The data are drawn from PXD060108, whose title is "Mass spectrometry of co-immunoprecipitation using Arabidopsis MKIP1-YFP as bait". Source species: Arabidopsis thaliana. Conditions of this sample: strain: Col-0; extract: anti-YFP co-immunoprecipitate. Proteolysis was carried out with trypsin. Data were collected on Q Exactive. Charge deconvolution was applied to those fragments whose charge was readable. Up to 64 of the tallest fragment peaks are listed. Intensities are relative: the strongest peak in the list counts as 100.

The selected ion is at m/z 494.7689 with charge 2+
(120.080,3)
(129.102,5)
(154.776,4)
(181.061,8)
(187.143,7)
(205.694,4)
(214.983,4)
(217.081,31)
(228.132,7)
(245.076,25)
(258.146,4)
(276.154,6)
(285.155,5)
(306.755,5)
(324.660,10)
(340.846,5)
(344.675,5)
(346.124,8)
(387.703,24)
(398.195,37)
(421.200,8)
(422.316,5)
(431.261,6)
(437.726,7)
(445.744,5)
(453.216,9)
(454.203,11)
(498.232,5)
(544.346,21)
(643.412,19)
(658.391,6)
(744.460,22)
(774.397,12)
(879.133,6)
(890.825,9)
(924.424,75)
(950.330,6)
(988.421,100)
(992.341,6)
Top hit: DETVINGIK
ID confidence: 99%
Mods: none | Molecular formula: C42H73N11O16 | Calculated monoisotopic mass: 987.5237 Da | Mass error: -0.4 ppm | Share of listed intensity explained: 26% | Observed mass: 987.523 Da | Residues whose order the peaks leave open: D1-E2, N6-K9
Peak assignments: 431.261 is y_4, 544.346 is y_5, 643.412 is y_6, 744.460 is y_7, 245.076 is b_2, 346.124 is b_3, 129.102 is y_1-H2O, 217.081 is a_2, 285.155 is ING internal